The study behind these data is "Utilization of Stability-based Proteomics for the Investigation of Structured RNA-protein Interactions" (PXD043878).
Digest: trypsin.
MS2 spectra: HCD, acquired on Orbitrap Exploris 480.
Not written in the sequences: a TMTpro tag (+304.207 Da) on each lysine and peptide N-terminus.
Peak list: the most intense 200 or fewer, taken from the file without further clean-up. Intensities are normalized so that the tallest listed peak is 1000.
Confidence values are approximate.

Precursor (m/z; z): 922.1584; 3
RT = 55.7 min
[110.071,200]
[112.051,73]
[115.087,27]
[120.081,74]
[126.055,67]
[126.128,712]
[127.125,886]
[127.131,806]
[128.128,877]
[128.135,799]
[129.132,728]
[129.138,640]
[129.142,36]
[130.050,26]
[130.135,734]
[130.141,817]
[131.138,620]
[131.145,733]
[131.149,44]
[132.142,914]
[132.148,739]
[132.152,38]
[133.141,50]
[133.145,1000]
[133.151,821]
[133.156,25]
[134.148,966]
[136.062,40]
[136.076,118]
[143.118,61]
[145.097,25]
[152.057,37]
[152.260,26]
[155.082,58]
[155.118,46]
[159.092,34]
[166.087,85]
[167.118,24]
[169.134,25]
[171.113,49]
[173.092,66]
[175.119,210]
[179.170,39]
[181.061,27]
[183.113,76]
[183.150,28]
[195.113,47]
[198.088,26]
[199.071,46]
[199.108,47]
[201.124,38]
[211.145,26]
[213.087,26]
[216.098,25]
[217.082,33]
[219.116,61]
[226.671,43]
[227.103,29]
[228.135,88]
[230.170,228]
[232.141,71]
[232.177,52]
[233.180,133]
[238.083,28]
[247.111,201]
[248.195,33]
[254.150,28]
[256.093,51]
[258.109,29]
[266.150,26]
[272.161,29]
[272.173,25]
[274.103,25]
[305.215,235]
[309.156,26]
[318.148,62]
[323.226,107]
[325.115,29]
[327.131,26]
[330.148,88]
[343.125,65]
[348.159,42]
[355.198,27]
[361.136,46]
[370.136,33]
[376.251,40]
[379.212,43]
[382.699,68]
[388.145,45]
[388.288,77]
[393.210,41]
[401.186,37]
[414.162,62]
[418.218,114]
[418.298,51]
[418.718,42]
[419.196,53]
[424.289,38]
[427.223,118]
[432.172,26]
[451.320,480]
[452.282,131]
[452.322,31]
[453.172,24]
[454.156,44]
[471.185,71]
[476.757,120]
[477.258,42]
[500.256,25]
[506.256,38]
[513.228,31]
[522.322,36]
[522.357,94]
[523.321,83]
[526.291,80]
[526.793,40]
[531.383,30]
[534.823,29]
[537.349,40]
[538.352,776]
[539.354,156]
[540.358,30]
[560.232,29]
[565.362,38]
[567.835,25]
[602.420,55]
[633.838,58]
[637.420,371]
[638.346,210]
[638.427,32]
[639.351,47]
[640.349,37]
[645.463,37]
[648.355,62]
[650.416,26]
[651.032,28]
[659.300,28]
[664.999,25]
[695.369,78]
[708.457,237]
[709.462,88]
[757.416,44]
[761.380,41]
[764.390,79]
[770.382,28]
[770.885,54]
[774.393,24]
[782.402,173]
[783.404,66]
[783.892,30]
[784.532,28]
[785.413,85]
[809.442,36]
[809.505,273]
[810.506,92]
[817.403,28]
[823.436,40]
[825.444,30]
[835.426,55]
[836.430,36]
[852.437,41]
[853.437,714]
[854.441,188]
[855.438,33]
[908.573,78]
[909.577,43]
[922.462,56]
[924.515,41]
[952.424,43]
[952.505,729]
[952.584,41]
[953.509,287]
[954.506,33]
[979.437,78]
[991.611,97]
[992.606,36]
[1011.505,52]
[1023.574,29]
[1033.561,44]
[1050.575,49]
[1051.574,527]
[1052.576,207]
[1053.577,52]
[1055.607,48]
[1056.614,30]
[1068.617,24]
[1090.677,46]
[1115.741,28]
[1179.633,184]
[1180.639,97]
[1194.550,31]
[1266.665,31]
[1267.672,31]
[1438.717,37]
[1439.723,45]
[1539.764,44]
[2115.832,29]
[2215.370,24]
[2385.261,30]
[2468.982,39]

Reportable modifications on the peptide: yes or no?
Modified: yes (oxidation on M16).

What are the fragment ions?
y1 +K = 451.320; y2 +S = 538.352; y3 +V = 637.420; y4 +A = 708.457; y5 +T = 809.505; y6 +V = 908.573; y7 +M[+15.9949] = 1055.607; b1 +F = 452.282; b2 +A = 523.321; b3 +D = 638.346; b4 +G = 695.369; b5 +S = 782.402; b6 +A = 853.437; b7 +V = 952.505; b8 +V = 1051.574; b9 +Q = 1179.633; b10 +S = 1266.665; b12 +GD = 1438.717; b13 +T = 1539.764; y7-CH4SO = 991.611; y8-CH4SO = 1090.677; b5-H2O = 764.390; b6-H2O = 835.426; b8-H2O = 1033.561; a1 = 424.289; a6 = 825.444; a7 = 924.515; a8 = 1023.574; internal-AV-CO = 143.118; internal-TA-CO = 145.097; internal-TA-H2O = 155.082; internal-AV = 171.113; internal-TA = 173.092; internal-VT-H2O = 183.113; internal-QS-H2O = 198.088; internal-DT-H2O = 199.071; internal-VT = 201.124; internal-QS = 216.098; internal-DT = 217.082; internal-VM[+15.9949]-CO = 219.116; internal-VQ = 228.135; internal-VM[+15.9949] = 247.111; internal-TAV-H2O = 254.150; internal-GDT-H2O = 256.093; internal-TAV = 272.161; internal-GDT = 274.103; internal-AVM[+15.9949] = 318.148; internal-M[+15.9949]VT-H2O = 330.148; internal-M[+15.9949]VT = 348.159; internal-SGDT = 361.136; internal-QSGD = 388.145; internal-TAVM[+15.9949] = 419.196; imm F = 120.081; cleaved tag = 305.215; reporter = 126.128; reporter = 127.125; reporter = 127.131; reporter = 128.128; reporter = 128.135; reporter = 129.132; reporter = 129.138; reporter = 129.142; reporter = 130.135; reporter = 130.141; reporter = 131.138; reporter = 131.145; reporter = 131.149; reporter = 132.142; reporter = 132.148; reporter = 132.152; reporter = 133.141; reporter = 133.145; reporter = 133.151; reporter = 133.156; reporter = 134.148; y1 iso1 = 452.322; y2 iso1 = 539.354; y2 iso2 = 540.358; y3 iso1 = 638.427; b3 iso1 = 639.351; b3 iso2 = 640.349; y4 iso1 = 709.462; b5 iso1 = 783.404; y5 iso1 = 810.506; b6-H2O iso1 = 836.430; b6 iso1 = 854.441; b6 iso2 = 855.438; y6 iso1 = 909.577; b7 iso1 = 953.509; b7 iso2 = 954.506; y7-CH4SO iso1 = 992.606; b8 iso1 = 1052.576; b8 iso2 = 1053.577; y7 iso1 = 1056.614; b9 iso1 = 1180.639; b10 iso1 = 1267.672; b12 iso1 = 1439.723

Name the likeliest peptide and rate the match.
FADGSAVVQSGDTAVM[+15.9949]VTAVSK
Certainty: firm

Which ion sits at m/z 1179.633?
Ion b9 is the peak at m/z 1179.633: the first 9 residues (FADGSAVVQ), charge 1+.